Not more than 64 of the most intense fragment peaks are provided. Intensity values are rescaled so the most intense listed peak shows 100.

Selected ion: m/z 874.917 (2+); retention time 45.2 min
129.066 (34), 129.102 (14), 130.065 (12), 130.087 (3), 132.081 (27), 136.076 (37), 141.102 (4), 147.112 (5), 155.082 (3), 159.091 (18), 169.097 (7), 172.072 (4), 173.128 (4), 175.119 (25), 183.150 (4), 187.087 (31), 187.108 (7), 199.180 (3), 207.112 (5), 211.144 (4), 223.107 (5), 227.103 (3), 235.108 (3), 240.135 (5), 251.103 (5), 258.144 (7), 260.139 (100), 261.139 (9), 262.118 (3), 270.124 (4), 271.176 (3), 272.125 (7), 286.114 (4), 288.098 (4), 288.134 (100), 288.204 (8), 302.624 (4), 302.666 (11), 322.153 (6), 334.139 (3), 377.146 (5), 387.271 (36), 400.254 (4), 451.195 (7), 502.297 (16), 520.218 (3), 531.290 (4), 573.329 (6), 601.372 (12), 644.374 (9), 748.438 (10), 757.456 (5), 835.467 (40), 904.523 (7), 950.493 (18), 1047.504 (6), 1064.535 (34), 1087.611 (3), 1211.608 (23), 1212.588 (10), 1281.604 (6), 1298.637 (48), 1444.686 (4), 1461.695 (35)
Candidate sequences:
1) TWYSFNDSFVDVLR (high, 99%)
Modified residues: none
Chemical formula: C82H113N19O24
Theoretical neutral mass: 1747.8206 Da
Explained intensity: 69%
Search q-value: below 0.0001
Order not fixed by the main ion series: T1-W2
Assignments: y1 175.119; y2 288.204; y3 387.271; y4 502.297; y5 601.372; y6 748.438; y7 835.467; y8 950.493; y9 1064.535; y10 1211.608; y11 1298.637; y12 1461.695; b2 288.134; b3 451.195; y2-NH3 271.176; y9-NH3 1047.504; y11-NH3 1281.604; y12-NH3 1444.686; b2-H2O 270.124; b4-H2O 520.218; a2 260.139; int. SF-CO 207.112; int. YS-CO 223.107; int. SF 235.108; int. YS 251.103; int. FN 262.118; int. FND 377.146; Y immonium 136.076; W immonium 159.091

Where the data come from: Taxonomy: Echinococcus multilocularis. Vesicle tissue lysed in 8 M urea, reduced, alkylated, short SDS-PAGE, lane cut into five slices, in-gel trypsin digestion; nanoLC C18 40-min gradient on Q Exactive, data-dependent top-10 label-free acquisition. Conditions of this sample: material: metacestode vesicle tissue; method: nanoLC C18, Q Exactive, data-dependent label-free. The digesting enzyme was trypsin. Fragmentation by HCD.